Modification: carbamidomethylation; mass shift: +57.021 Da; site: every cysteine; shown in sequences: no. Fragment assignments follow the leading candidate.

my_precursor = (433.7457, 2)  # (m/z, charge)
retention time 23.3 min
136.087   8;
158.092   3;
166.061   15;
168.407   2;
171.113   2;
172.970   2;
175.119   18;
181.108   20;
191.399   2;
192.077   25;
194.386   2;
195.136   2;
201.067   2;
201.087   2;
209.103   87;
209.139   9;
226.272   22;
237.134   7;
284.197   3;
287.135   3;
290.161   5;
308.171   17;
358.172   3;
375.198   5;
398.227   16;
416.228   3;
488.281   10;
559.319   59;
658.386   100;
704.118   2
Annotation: 175.119 (y1), 375.198 (y3), 488.281 (y4), 559.319 (y5), 658.386 (y6), 398.227 (y7++), 209.103 (b2), 308.171 (b3), 158.092 (y1-NH3), 287.135 (y2-NH3), 358.172 (y3-NH3), 290.161 (b3-H2O), 181.108 (a2), 171.113 (internal VA), 201.087 (internal AE), 209.139 (internal HV-CO), 237.134 (internal HV), 284.197 (internal VAL)
Possible peptides:
- AHVALAER (very strong, 99%)
Molecular formula: C37H63N13O11
Explained intensity: 81%
Bond coverage: 6 of 7
Species: Chlamydomonas reinhardtii
Precursor neutral mass: 865.477 Da

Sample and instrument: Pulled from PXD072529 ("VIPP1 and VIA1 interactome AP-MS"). Species in the dataset: Synechocystis sp. PCC 6803 and Chlamydomonas reinhardtii. Experimental condition: extract: co-immunoprecipitation eluate, in-gel trypsin digest. Protease for the digest: trypsin. Tandem mass spectra were obtained by HCD.